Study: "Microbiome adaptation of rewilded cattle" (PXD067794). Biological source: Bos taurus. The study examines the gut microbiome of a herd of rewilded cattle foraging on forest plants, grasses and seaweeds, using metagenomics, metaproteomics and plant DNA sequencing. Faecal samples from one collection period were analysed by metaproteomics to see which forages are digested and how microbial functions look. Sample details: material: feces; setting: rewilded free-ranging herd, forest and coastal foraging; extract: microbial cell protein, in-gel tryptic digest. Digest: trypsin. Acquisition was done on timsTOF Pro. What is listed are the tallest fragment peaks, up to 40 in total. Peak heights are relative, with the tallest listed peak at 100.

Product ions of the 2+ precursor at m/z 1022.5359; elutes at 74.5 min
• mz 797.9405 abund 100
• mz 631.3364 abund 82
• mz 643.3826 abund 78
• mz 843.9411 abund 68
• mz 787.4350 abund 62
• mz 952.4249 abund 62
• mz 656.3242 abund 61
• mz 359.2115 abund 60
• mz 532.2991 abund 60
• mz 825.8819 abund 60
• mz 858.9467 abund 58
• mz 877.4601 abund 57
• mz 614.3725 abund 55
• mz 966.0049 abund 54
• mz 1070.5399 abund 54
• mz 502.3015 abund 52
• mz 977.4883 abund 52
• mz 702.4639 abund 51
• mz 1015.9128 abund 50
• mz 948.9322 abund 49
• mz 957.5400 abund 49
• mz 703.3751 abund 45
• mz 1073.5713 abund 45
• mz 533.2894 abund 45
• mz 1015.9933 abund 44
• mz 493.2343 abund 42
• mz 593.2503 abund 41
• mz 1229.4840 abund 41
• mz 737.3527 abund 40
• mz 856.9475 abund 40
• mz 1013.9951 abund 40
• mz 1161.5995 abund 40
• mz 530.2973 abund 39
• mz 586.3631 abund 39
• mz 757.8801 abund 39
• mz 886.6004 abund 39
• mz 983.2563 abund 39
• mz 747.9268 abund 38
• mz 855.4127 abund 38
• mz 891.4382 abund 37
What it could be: {"LPFTALGSGQDAAIAVLEDR": "90%"}
Theoretical neutral mass: 2043.0637 Da | Error: -3.1 ppm | Backbone bonds with an ion: 7 of 19 | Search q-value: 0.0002
Explained peaks: y5 = 631.3364 | b6 = 643.3826 | y17++ = 843.9411 | b8 = 787.4350 | y19++ = 966.0049 | a5 = 502.3015 | y9 = 957.5400 | b5 = 530.2973 | y15++ = 757.8801